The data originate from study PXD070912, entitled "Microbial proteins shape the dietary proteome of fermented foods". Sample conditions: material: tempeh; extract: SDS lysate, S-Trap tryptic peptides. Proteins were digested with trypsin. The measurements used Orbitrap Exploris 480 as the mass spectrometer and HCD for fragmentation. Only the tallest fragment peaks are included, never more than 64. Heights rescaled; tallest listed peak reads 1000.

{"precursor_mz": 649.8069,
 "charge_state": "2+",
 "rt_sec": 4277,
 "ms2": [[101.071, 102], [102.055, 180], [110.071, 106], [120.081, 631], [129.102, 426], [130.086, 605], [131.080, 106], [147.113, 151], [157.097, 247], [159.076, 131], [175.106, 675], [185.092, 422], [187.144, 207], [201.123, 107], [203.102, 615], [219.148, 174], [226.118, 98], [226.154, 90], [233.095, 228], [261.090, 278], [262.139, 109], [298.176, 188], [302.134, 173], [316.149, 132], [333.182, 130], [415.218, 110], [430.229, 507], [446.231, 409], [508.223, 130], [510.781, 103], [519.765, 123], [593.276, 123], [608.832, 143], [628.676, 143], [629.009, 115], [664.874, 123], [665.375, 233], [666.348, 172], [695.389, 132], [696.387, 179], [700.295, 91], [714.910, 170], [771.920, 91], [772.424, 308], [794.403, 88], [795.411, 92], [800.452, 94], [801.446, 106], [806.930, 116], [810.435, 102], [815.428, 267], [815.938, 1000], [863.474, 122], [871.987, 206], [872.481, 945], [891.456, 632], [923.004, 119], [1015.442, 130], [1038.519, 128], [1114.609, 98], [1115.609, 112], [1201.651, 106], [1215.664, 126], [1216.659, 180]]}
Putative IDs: {"EMFPQGFESVK": 0.99}
Chemical formula: C59H87N13O18S
Calculated monoisotopic mass: 1297.6013 Da
Share of listed intensity explained: 30%
Assigned peaks:
ion	m/z
Imm-Q	101.07
a1	102.06
Imm-F	120.08
y1-H2O	129.10
y1-NH3	130.09
y1	147.11
a2	233.10
b2	261.09
int(ESV)	316.15
y8²⁺	446.23
y9²⁺	519.77
y6	666.35
y7	794.40
y8	891.46
y9	1038.52